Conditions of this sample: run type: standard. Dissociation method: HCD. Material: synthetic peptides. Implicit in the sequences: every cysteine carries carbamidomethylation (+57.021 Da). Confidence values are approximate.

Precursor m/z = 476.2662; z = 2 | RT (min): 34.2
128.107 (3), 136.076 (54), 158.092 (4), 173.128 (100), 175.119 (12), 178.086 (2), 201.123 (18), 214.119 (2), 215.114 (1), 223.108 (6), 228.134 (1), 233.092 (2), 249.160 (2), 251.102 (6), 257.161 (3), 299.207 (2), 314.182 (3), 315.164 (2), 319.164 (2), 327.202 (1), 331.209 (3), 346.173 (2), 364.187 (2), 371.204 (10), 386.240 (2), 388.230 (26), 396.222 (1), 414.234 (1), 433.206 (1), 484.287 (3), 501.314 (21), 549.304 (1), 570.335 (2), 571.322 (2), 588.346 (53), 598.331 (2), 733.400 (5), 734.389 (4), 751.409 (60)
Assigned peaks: Imm-Y = 136.08, y1-NH3 = 158.09, a2 = 173.13, y1 = 175.12, b2 = 201.12, internal GGV = 214.12, internal YS-CO = 223.11, internal LGG = 228.13, internal YS-H2O = 233.09, internal YS = 251.10, y2-NH3 = 257.16, y3-NH3 = 314.18, internal SLGG = 315.16, internal LGGV = 327.20, y3 = 331.21, b3-H2O = 346.17, b3 = 364.19, y4-NH3 = 371.20, y4 = 388.23, b4-H2O = 433.21, y5-NH3 = 484.29, y5 = 501.31, y6-H2O = 570.34, y6-NH3 = 571.32, y6 = 588.35, y7-H2O = 733.40, y7-NH3 = 734.39, y7 = 751.41
Possible sequences: {"SLYSLGGVR": 0.99}
Formula: C42H70N12O13
Precursor error: -0.7 ppm
Bonds covered: 6 of 8
Observed mass: 950.518 Da
Residues whose order the peaks leave open: S1-L2, G7-V8